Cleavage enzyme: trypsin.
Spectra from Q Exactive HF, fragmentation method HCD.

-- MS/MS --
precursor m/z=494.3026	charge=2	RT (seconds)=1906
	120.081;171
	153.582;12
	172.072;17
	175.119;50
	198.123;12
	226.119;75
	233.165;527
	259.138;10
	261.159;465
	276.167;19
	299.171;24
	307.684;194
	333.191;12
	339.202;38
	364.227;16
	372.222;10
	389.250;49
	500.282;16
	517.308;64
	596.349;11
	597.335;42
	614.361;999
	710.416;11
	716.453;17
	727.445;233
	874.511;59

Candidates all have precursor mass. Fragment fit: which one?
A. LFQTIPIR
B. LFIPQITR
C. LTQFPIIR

The peptide is LFIPQITR (B). The b and y ion matches total 5 for A, 10 for B and 2 for C.

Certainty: very high
Labelled peaks: {"immonium F": 120.081, "y(1)": 175.119, "internal-PQ-28": 198.123, "internal-PQ": 226.119, "a(2)": 233.165, "y(2)-17": 259.138, "b(2)": 261.159, "y(2)": 276.167, "y(5)-17(2+)": 299.171, "y(5)(2+)": 307.684, "internal-IPQ": 339.202, "y(6)(2+)": 364.227, "y(3)-17": 372.222, "y(3)": 389.250, "y(4)-17": 500.282, "y(4)": 517.308, "y(5)-18": 596.349, "y(5)-17": 597.335, "y(5)": 614.361, "y(6)-17": 710.416, "y(6)": 727.445, "y(7)": 874.511}